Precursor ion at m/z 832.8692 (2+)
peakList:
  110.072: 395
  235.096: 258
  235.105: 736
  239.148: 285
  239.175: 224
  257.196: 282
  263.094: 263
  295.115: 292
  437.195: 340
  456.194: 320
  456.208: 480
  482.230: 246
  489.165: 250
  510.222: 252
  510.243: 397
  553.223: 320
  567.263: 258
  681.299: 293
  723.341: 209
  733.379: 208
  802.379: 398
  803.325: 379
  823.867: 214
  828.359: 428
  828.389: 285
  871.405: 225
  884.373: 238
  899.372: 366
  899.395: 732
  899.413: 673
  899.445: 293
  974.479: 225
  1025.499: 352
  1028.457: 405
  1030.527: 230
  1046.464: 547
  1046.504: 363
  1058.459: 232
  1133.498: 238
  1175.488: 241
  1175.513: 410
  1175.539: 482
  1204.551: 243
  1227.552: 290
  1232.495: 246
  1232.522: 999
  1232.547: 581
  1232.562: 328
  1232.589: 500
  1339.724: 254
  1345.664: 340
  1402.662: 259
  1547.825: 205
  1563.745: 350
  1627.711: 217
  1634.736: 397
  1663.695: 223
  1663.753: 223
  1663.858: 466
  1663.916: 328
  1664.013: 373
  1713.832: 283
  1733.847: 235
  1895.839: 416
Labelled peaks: 263.094 -> y2 +DE, 510.222 -> b5, 567.263 -> b6 +G, 681.299 -> b7 +N, 828.359 -> b8 +F, 899.395 -> b9 +A, 1046.464 -> b10 +F, 1175.513 -> b11 +E, 1232.522 -> b12 +G, 1345.664 -> b13 +I, 1402.662 -> b14 +G, 1028.457 -> b10-H2O, 482.230 -> a5, 871.405 -> a9, 1204.551 -> a12, 823.867 -> p-H2O++, 456.194 -> int(HGNF), 110.072 -> H immonium
Peptide matches: {"ASDVHGNFAFEGIGDE": 0.99}
Theoretical neutral mass: 1663.7114 Da; Bonds covered: 10 of 15; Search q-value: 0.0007; From protein: Sorting nexin-17 (SNX17, Q15036); Position in protein: 453-468; Species: Homo sapiens; Measured neutral mass: 1663.724 Da

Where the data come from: Origin (species): Homo sapiens. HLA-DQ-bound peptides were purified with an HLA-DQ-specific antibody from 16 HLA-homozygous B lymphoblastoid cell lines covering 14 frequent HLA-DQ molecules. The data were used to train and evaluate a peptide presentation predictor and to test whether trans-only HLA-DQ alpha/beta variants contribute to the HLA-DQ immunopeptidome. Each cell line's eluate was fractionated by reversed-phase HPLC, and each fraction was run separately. Experimental condition: run type: fraction series; strain: IHW09075; material: HLA-homozygous B lymphoblastoid cells; medium: RPMI with 15% fetal bovine serum and sodium pyruvate; extract: HLA-DQ-bound peptides (SPVL3 antibody affinity eluate); fraction: RP-HPLC fraction 21. Digestion: none; peptides measured without protease treatment. Instrument used: TripleTOF 5600.